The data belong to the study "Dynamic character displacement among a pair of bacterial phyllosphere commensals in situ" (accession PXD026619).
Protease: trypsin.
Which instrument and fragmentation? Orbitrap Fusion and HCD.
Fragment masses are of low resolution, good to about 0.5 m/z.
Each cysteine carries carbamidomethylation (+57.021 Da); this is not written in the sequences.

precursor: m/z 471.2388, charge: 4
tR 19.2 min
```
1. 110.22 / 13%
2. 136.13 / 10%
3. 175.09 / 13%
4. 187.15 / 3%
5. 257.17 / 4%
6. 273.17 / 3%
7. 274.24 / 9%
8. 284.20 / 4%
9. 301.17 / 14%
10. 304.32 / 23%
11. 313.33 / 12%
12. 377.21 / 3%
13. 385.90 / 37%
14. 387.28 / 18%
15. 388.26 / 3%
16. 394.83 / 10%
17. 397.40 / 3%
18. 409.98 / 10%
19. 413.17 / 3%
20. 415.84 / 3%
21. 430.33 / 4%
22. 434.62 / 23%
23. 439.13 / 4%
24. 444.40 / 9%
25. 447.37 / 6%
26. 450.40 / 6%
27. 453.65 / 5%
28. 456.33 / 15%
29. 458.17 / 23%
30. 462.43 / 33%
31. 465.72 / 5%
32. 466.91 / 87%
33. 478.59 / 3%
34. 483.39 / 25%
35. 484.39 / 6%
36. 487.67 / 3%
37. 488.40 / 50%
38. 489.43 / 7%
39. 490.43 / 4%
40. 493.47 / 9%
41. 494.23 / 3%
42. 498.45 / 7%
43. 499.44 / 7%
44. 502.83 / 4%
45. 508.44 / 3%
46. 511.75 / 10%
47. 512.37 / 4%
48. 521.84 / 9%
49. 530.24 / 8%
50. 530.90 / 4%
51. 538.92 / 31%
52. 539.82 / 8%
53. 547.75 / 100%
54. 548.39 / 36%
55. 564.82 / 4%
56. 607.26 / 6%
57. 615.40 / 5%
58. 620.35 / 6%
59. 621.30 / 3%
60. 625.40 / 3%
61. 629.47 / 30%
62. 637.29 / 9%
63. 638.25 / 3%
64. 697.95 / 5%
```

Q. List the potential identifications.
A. EVRHDREGDYHTLVR 99%

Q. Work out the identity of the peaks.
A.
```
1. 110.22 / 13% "Imm-H"
2. 136.13 / 10% "Imm-Y"
3. 175.09 / 13% "y1"
4. 187.15 / 3% "?"
5. 257.17 / 4% "?"
6. 273.17 / 3% "?"
7. 274.24 / 9% "y2"
8. 284.20 / 4% "?"
9. 301.17 / 14% "?"
10. 304.32 / 23% "?"
11. 313.33 / 12% "y5^2"
12. 377.21 / 3% "?"
13. 385.90 / 37% "?"
14. 387.28 / 18% "y3"
15. 388.26 / 3% "y3 isotope"
16. 394.83 / 10% "y6^2"
17. 397.40 / 3% "?"
18. 409.98 / 10% "?"
19. 413.17 / 3% "?"
20. 415.84 / 3% "?"
21. 430.33 / 4% "?"
22. 434.62 / 23% "?"
23. 439.13 / 4% "?"
24. 444.40 / 9% "?"
25. 447.37 / 6% "?"
26. 450.40 / 6% "?"
27. 453.65 / 5% "?"
28. 456.33 / 15% "?"
29. 458.17 / 23% "?"
30. 462.43 / 33% "?"
31. 465.72 / 5% "?"
32. 466.91 / 87% "p-H2O^4"
33. 478.59 / 3% "?"
34. 483.39 / 25% "?"
35. 484.39 / 6% "?"
36. 487.67 / 3% "?"
37. 488.40 / 50% "y4"
38. 489.43 / 7% "y4 isotope"
39. 490.43 / 4% "?"
40. 493.47 / 9% "?"
41. 494.23 / 3% "?"
42. 498.45 / 7% "?"
43. 499.44 / 7% "?"
44. 502.83 / 4% "?"
45. 508.44 / 3% "?"
46. 511.75 / 10% "?"
47. 512.37 / 4% "?"
48. 521.84 / 9% "?"
49. 530.24 / 8% "?"
50. 530.90 / 4% "?"
51. 538.92 / 31% "b9-H2O^2"
52. 539.82 / 8% "?"
53. 547.75 / 100% "b9^2"
54. 548.39 / 36% "?"
55. 564.82 / 4% "?"
56. 607.26 / 6% "?"
57. 615.40 / 5% "?"
58. 620.35 / 6% "?"
59. 621.30 / 3% "?"
60. 625.40 / 3% "y5"
61. 629.47 / 30% "b10^2"
62. 637.29 / 9% "b5"
63. 638.25 / 3% "b5 isotope"
64. 697.95 / 5% "b11^2"
```

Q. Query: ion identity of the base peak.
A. m/z 547.75 is due to b9^2, that is, the first 9 residues (EVRHDREGD), charge 2+.

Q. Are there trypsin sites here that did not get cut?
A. 2 missed: after R3 and R6.

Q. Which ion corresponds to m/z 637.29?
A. What appears at m/z 637.29 is b5, namely the first 5 residues (EVRHD), charge 1+.

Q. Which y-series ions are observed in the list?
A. y1, y2, y3, y4, y5 and y6.